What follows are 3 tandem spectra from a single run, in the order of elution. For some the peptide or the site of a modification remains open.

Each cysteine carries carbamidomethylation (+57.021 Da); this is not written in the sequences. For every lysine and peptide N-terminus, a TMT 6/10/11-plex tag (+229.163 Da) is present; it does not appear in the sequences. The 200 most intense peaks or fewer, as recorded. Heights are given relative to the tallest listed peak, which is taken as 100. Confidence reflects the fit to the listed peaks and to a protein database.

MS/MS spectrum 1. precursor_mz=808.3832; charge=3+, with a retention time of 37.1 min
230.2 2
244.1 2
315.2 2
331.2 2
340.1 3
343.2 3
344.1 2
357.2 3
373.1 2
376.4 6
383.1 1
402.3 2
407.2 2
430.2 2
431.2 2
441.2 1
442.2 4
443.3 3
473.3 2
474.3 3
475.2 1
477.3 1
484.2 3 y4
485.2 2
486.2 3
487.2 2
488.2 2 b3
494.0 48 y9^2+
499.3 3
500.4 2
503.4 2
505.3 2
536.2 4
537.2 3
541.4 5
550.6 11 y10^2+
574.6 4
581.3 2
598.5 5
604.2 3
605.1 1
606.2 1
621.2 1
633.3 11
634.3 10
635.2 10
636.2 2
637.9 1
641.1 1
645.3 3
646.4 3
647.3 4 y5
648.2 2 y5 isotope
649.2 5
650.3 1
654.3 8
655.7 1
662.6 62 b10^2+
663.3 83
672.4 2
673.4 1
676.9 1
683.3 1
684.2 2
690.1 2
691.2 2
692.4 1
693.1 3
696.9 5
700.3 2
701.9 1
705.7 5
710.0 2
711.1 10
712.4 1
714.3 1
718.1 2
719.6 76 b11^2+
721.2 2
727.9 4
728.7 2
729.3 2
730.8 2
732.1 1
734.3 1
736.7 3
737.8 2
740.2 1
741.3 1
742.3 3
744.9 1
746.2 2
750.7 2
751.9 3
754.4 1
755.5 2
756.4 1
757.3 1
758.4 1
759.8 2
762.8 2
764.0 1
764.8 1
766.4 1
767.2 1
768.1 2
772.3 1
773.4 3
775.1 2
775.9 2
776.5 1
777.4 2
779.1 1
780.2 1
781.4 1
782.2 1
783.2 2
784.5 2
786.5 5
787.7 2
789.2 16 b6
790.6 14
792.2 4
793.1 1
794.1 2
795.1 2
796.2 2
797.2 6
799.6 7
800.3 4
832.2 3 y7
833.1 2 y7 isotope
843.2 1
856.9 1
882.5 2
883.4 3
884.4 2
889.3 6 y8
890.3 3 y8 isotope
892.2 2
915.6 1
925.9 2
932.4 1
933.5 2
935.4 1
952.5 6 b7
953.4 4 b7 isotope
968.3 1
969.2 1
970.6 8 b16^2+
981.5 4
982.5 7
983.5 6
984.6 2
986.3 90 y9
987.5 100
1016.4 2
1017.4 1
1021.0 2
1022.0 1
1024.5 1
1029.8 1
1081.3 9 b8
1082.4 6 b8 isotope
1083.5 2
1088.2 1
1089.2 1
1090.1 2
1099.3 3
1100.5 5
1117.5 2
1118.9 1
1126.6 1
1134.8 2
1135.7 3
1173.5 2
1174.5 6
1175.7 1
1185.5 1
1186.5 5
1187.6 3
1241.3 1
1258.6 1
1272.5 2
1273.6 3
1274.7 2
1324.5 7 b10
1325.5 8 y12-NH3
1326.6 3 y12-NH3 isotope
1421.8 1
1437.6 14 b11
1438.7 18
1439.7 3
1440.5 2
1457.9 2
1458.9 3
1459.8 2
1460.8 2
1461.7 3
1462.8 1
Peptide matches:
1) SGNSDVYENEIPGGQYTNLH: 99%
Elemental formula: C101[13C]4H156N27[15N]O38
Precursor error: +1.6 ppm
Share of listed intensity explained: 38%
Cleavages seen: 10 of 19
Precursor neutral mass: 2422.128 Da
Cleavage: one end was not made by the enzyme
Order taken from the database: S1-N3, S4-V6, N9-E10, G14-Q15, T17-H20

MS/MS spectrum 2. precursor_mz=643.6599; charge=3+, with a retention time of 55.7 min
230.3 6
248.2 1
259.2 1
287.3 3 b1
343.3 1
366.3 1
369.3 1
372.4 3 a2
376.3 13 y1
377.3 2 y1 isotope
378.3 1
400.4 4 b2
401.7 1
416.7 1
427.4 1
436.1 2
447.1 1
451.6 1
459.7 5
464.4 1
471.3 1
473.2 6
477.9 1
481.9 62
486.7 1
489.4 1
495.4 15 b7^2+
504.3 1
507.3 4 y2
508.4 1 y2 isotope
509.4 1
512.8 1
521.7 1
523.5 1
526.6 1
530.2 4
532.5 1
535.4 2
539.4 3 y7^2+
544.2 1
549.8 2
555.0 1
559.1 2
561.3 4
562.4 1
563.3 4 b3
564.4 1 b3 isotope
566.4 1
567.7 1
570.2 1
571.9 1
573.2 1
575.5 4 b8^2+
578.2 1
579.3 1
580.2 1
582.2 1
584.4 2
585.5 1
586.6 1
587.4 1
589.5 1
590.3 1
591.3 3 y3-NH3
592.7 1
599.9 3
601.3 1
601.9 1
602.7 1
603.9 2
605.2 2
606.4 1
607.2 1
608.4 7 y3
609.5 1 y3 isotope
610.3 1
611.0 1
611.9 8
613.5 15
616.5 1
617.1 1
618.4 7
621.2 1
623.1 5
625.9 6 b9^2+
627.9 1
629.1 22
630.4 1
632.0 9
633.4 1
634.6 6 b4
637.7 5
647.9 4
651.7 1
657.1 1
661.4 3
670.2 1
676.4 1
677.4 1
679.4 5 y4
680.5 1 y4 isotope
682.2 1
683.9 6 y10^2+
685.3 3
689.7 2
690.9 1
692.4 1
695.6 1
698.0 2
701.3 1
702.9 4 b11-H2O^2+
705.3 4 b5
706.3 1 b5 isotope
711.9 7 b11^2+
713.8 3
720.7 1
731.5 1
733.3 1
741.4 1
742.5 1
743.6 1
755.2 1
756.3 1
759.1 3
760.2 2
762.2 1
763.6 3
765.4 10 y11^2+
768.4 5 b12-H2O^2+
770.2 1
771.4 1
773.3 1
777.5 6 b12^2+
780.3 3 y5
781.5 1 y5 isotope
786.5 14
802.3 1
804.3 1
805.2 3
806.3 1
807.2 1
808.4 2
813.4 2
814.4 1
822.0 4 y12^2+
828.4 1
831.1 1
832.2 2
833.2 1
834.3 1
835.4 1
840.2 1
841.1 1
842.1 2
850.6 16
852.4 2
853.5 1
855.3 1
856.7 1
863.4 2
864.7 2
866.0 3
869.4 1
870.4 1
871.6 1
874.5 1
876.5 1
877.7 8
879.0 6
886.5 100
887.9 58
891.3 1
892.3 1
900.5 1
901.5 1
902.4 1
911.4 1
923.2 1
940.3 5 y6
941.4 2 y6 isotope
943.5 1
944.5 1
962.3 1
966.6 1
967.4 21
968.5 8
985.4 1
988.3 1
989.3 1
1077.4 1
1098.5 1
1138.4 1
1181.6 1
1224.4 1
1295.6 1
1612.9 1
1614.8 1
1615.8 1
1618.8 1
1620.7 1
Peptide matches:
1) GLYAAFDCTATMK, carrying a sodium ion in place of a proton (+21.982 Da) at an undetermined site: 40%
2) another sequence or form: 60%
Precursor neutral mass: 1927.958 Da

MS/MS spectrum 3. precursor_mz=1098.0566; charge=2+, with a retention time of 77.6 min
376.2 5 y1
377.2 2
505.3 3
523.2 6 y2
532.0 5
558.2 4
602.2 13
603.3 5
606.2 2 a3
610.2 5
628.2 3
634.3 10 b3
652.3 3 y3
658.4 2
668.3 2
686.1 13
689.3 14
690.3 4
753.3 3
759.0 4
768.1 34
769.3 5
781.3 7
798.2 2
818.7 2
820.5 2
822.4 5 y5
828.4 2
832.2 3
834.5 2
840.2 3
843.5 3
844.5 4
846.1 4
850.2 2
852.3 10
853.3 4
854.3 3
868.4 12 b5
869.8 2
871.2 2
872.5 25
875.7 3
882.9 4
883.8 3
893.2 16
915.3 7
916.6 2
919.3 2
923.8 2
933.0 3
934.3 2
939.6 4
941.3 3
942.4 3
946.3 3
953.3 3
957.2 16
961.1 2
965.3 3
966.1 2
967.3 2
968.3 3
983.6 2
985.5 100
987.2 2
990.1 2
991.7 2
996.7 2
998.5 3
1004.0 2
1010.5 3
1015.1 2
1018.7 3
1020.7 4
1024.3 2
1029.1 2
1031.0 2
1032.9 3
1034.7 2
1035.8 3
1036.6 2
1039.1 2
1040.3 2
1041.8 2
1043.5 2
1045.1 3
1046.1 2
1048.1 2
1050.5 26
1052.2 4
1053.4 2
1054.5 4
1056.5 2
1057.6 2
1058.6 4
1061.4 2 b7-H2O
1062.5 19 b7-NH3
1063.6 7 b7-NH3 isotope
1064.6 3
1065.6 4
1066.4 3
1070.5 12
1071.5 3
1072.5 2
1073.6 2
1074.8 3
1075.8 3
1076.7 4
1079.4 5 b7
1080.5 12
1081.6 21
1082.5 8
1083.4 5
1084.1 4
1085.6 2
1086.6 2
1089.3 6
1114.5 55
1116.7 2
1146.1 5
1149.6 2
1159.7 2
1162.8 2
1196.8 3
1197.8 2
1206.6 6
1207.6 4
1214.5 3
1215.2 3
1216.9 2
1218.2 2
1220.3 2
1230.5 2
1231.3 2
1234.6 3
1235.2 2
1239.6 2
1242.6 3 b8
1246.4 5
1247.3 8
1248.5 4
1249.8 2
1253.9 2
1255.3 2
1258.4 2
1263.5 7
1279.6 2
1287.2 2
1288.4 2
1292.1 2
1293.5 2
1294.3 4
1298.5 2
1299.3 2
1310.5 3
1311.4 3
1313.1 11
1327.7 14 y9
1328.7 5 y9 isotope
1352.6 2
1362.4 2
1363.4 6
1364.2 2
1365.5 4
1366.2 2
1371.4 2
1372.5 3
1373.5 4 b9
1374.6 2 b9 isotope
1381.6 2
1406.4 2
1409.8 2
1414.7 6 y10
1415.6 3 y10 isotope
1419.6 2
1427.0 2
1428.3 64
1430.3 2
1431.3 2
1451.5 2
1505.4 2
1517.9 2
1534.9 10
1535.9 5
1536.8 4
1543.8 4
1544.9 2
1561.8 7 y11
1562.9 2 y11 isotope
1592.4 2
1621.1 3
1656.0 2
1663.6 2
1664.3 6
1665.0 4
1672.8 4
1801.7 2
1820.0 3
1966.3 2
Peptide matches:
1) FQEFSPNYMGLEFK: 70%
2) another sequence or form: 30%
Precursor neutral mass: 2194.099 Da

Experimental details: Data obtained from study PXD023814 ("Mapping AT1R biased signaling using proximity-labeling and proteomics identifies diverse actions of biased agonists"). organism=Homo sapiens. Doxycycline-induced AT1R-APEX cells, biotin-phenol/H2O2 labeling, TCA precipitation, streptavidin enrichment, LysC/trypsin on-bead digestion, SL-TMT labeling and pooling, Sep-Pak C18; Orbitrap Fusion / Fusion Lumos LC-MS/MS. Recorded for this sample: material: cells (streptavidin-enriched proximity-labeled proteins); genotype: doxycycline-inducible AT1R-APEX overexpression; extract: biotin-streptavidin enrichment; method: TMT multiplexed labeling, Orbitrap. The peptides come from proteins digested with trypsin. For these spectra the fragmentation method was CID. Fragment m/z values are accurate only to about 0.5.